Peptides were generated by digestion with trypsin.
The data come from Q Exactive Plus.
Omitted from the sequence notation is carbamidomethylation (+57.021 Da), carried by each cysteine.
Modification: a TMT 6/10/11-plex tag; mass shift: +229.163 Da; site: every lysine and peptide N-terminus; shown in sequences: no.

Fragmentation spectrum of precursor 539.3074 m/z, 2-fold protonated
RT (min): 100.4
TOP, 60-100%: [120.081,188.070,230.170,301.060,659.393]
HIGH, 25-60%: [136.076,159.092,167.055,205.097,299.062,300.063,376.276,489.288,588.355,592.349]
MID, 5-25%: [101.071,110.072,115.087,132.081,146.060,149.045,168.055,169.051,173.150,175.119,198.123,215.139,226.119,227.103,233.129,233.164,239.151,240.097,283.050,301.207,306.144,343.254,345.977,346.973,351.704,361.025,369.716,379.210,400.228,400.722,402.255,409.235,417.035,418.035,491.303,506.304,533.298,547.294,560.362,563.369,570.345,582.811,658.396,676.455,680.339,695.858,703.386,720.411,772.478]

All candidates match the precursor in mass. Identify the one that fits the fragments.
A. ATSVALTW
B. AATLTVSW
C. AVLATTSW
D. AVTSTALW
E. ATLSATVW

A, peptide ATSVALTW. Count of matched b and y ions: 8 for A, 2 for B, 2 for C, 3 for D and 3 for E.

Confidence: 0.90
Peaks accounted for: immonium W = 159.092 | y(1) = 205.097 | cleaved tag = 230.170 | b(1) = 301.207 | y(2) = 306.144 | b(2) = 402.255 | b(3) = 489.288 | a(4) = 560.362 | b(4)-H2O = 570.345 | b(4) = 588.355 | b(5) = 659.393 | b(6) = 772.478